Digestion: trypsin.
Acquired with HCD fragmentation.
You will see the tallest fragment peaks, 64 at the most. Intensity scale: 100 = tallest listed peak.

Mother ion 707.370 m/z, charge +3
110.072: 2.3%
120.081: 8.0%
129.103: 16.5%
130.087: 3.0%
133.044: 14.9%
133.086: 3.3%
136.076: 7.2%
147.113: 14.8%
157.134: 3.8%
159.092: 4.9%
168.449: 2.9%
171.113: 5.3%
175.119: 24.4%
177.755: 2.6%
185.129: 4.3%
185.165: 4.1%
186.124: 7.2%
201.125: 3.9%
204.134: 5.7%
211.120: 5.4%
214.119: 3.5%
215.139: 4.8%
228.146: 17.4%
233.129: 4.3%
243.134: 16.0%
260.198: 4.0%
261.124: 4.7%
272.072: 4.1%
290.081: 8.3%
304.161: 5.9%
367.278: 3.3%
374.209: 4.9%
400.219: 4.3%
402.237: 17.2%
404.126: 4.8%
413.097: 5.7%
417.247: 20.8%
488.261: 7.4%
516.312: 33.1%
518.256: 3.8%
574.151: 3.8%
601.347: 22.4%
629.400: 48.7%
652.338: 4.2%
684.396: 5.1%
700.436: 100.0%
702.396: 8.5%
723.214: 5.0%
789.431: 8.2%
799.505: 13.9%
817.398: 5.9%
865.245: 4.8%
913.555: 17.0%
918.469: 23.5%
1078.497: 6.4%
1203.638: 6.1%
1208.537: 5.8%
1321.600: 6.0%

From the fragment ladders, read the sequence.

The precursor ion at m/z 707.370 carries charge 3+, so its neutral mass is 2119.088 Da.

The y-ion series, read from the C-terminus, with a start of 19.018 (water plus a proton):
y1 175.119: +156.101 = R
y2 304.161: +129.042 = E
y3 417.247: +113.086 = L/I
y4 516.312: +99.065 = V
y5 629.400: +113.088 = L/I
y6 700.436: +71.036 = A
y7 799.505: +99.069 = V
y8 913.555: +114.050 = N
Spacing between the final y ion and MH+: 1206.54 = unidentified residues

The b series is read from the N-terminus and starts from a proton (1.007):
b2 228.146: +227.139 = a gap (could be A + R, or L/I + N, or Q + V, in either order)
b4 488.261: +260.115 = a gap (could be L/I + M(+15.99), or P + Y, in either order)
b5 601.347: +113.086 = L/I
b6 702.396: +101.049 = T
b7 789.431: +87.035 = S
b8 918.469: +129.038 = E
b9 1078.497: +160.028 = C(+57.02)
b11 1321.600: +243.103 = a gap (could be D + K, or D + Q, or E + N, or G + W, in either order)

Between the cleavages of b 1078.497 and y 913.555, by the precursor mass: 129.05 = E

Sequence with mass gaps: (227.139 Da)(260.115 Da)LTSEC[Carbamidomethyl]ENVALVLER. Mass does not tell L from I, so L stands for either.

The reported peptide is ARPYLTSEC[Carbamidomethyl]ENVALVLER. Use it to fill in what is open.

227.139 Da is AR, whose residues add up to 227.138.
260.115 Da is PY, whose residues add up to 260.116.
Whole peptide: calculated 2119.073 Da, measured 2119.088.

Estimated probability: 0.99
What each peak is:
| m/z | ion |
|---|---|
| 175.12 | y1 |
| 304.16 | y2 |
| 417.25 | y3 |
| 516.31 | y4 |
| 629.40 | y5 |
| 700.44 | y6 |
| 799.51 | y7 |
| 913.56 | y8 |
| 228.15 | b2 |
| 488.26 | b4 |
| 601.35 | b5 |
| 702.40 | b6 |
| 789.43 | b7 |
| 918.47 | b8 |
| 1078.50 | b9 |
| 1321.60 | b11 |
| 400.22 | y3-17 |
| 211.12 | b2-17 |
| 157.13 | internal AL-28 |
| 171.11 | internal VA |
| 185.13 | internal AL |
| 186.12 | internal NV-28 |
| 214.12 | internal NV |
| 215.14 | internal LT |
| 233.13 | internal PY-28 |
| 243.13 | internal LE |
| 261.12 | internal PY |
| 272.07 | internal EC[Carbamidomethyl]-18 |
| 290.08 | internal EC[Carbamidomethyl] |
| 374.21 | internal PYL |
| 404.13 | internal C[Carbamidomethyl]EN |
| 133.04 | imm. C(cam) |
| 136.08 | imm. Y |